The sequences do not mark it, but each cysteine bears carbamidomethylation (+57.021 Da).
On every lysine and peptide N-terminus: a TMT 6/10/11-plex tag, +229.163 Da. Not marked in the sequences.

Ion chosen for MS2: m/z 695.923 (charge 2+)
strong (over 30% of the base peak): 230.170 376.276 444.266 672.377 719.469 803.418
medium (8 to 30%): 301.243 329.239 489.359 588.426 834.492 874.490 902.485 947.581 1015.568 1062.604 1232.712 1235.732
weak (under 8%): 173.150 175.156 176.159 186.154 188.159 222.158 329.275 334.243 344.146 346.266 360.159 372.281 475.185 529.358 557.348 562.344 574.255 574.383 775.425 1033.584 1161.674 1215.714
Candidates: {"VDLDMVLK": "almost certain"}
PTMs: only the fixed ones
Formula: C57[13C]8H113N11[15N]2O17S
Calculated monoisotopic mass: 1389.8307 Da
Intensity explained: 88%
Bonds covered: 7 of 7
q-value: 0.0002
Protein: Aldehyde dehydrogenase, mitochondrial (ALDH2, P05091)
Protein positions: 137-144
Organism: Homo sapiens
Measured neutral mass: 1389.831 Da
Cleavage: one end was not made by the enzyme
Stretches of unproven order: none
Peak identities: 376.276 (y1) | 489.359 (y2) | 588.426 (y3) | 719.469 (y4) | 834.492 (y5) | 947.581 (y6) | 1062.604 (y7) | 329.239 (b1) | 444.266 (b2) | 557.348 (b3) | 672.377 (b4) | 803.418 (b5) | 902.485 (b6) | 1015.568 (b7) | 301.243 (a1) | 529.358 (a3) | 775.425 (a5) | 874.490 (a6) | 344.146 (internal DLD) | 360.159 (internal LDM) | 475.185 (internal DLDM) | 230.170 (cleaved tag)

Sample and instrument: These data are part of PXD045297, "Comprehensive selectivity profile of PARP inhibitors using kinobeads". The sample was sourced from Homo sapiens. Sample details: material: lysate mix of HEK293, K-562, HepG2 cells and placenta; method: kinobeads pull-down, TMT labelled. Enzyme: trypsin.